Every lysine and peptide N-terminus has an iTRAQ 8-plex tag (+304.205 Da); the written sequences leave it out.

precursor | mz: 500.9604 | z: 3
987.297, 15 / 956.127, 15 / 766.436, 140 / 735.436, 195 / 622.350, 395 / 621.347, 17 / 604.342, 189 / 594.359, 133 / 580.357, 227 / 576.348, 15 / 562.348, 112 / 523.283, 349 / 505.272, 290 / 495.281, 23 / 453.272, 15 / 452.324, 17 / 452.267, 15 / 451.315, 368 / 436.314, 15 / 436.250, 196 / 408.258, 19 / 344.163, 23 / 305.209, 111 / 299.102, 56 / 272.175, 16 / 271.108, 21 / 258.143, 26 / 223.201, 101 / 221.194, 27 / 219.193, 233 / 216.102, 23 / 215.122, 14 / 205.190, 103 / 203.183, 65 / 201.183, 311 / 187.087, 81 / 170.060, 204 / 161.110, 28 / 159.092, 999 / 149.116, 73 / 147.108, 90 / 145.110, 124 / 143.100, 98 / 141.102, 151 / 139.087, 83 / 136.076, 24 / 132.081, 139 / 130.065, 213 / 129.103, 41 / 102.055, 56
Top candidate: MSVIWEK
Est. probability: 99%
Molecular formula: C55[13C]14H113N15[15N]2O17S; Error: -2.5 ppm; Bond coverage: 6 of 6; Neutral mass: 1499.859 Da; Stretches of unproven order: none
Peaks accounted for: imm. E at 102.055; imm. W at 159.092; whole tag at 305.209; a1 at 408.258; b1 at 436.250; y1 at 451.315; p-NH3³⁺ at 495.281; b2-H2O at 505.272; b2 at 523.283; y2-H2O at 562.348; y2 at 580.357; a3 at 594.359; b3-H2O at 604.342; b3 at 622.350; b4 at 735.436; y3 at 766.436

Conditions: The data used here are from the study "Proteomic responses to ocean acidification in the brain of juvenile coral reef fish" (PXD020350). The sample originates from Acanthochromis polyacanthus. Sample details: material: whole brain; time: juvenile, 5 weeks old; extract: protein, tryptic peptides, SCX fractionated; mixed channels: control and elevated CO2 (short-term, long-term, inter-generational) for sensitive and tolerant parental phenotypes. Enzymatic digestion was performed using trypsin. Measurements were performed with Q Exactive HF as the instrument.